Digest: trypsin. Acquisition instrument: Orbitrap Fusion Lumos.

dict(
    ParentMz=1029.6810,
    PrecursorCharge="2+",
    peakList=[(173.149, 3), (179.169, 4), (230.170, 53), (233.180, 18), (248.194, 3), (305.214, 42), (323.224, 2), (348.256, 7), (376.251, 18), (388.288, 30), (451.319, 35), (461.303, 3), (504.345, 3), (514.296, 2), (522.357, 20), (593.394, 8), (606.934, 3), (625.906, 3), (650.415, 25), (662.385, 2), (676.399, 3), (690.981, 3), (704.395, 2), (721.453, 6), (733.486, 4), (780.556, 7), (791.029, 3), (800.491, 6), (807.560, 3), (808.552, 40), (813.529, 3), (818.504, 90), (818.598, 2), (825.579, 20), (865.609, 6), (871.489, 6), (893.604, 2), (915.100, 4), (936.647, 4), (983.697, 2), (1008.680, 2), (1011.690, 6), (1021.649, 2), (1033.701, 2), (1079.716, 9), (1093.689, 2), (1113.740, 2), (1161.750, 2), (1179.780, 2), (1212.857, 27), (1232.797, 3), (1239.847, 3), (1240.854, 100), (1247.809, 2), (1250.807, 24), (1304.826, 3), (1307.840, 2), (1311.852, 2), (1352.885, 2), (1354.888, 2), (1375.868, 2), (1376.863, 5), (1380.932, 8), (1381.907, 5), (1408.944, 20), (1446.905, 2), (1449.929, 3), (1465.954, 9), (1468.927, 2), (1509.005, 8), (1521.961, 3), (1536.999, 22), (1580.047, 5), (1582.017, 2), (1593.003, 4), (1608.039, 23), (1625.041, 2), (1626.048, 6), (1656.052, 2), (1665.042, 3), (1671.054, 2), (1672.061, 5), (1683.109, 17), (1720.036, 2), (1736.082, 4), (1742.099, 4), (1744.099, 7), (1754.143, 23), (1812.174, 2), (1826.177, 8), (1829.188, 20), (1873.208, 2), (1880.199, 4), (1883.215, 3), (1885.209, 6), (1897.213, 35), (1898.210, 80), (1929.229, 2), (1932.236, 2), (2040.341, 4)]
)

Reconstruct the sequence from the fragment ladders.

The precursor at m/z 1029.6810 with charge 2+ has a neutral mass of 2057.347 Da.

The y series is read from the C-terminus and starts from water plus a proton (19.018):
y1 451.319: +432.301 = K(+304.21)
y2 522.357: +71.038 = A
y3 593.394: +71.037 = A
y4 650.415: +57.021 = G
y5 721.453: +71.038 = A
y6 818.504: +97.051 = P
y7 1250.807: +432.303 = K(+304.21)
y8 1683.109: +432.302 = K(+304.21)
From the last y ion to the whole peptide (MH+): 375.25 = A with the terminal +304.21

b ions read from the N-terminal end; the starting point is a proton (1.007):
b1 376.251: +375.244 = A with the terminal +304.21
b2 808.552: +432.301 = K(+304.21)
b3 1240.854: +432.302 = K(+304.21)
b5 1408.944: +168.090 = a gap, perhaps A + P
b6 1465.954: +57.010 = G
b7 1536.999: +71.045 = A
b8 1608.039: +71.040 = A
Delta (MH+ - H2O - last b): 432.31 = K(+304.21)

Matched to [TMTpro]-AK[TMTpro]K[TMTpro]PAGAAK[TMTpro], 2057.347 Da calc.

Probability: 0.99
Explained peaks: {"305.21": "tag ion", "348.26": "a1", "376.25": "b1", "451.32": "y1", "504.35": "y2-H2O", "522.36": "y2", "593.39": "y3", "625.91": "y7 2+", "650.42": "y4", "721.45": "y5", "733.49": "b6 2+", "780.56": "a2", "808.55": "b2", "818.50": "y6", "865.61": "K[TMTpro]K[TMTpro] internal", "1033.70": "K[TMTpro]K[TMTpro]PA internal", "1212.86": "a3", "1240.85": "b3", "1250.81": "y7", "1408.94": "b5", "1465.95": "b6", "1509.01": "a7", "1537.00": "b7", "1580.05": "a8", "1608.04": "b8", "1683.11": "y8"}